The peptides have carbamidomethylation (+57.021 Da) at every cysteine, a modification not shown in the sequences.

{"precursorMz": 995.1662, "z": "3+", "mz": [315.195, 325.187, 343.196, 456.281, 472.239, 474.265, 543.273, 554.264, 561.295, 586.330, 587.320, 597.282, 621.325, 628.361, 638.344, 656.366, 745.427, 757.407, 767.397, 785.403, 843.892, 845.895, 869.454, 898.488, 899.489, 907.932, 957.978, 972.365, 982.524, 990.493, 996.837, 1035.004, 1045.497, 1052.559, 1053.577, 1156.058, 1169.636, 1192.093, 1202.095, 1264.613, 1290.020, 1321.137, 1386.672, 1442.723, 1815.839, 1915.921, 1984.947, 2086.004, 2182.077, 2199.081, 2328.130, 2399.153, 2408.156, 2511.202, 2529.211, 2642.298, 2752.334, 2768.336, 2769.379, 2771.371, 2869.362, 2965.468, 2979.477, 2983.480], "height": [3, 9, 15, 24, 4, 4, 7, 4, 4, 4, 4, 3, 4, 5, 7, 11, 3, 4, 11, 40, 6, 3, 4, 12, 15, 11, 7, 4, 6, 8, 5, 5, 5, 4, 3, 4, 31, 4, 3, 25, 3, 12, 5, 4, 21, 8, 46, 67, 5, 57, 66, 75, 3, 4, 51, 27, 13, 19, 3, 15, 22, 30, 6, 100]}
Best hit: LTQLEAELTAVQDENFNANHALSGLER [0.99]
Matched intensity: 69% | Protein's organism: Mus musculus | Observed mass: 2982.477 Da
Peaks accounted for: 325.19 b3-H2O, 343.20 b3, 456.28 b4, 472.24 TQLE internal, 474.27 y4, 561.30 y5, 638.34 b6-H2O, 656.37 b6, 745.43 y7, 757.41 a7, 767.40 b7-H2O, 785.40 b7, 843.89 y15^2, 898.49 b8, 907.93 y16^2, 982.52 b9-NH3, 1035.00 y19-NH3^2, 1052.56 b10-H2O, 1156.06 y21-NH3^2, 1169.64 b11, 1264.61 y23^2, 1321.14 y24^2, 1442.72 y13, 1984.95 y18, 2086.00 y19, 2182.08 y20-NH3, 2199.08 y20, 2328.13 y21, 2399.15 y22, 2511.20 y23-NH3, 2752.33 y25-NH3, 2769.38 y25, 2983.48 precursor

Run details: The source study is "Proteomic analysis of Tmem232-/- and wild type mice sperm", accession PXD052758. The sample was taken from Mus musculus. Recorded for this sample: material: sperm from caudal epididymis; time: 8 weeks old; multiplexed genotypes: Tmem232 knockout and wild type. Proteolytic enzyme: trypsin. Data were collected on timsTOF Pro. Peaks come from MaxQuant's processed lists, in which most multiply charged fragments are given as 1+.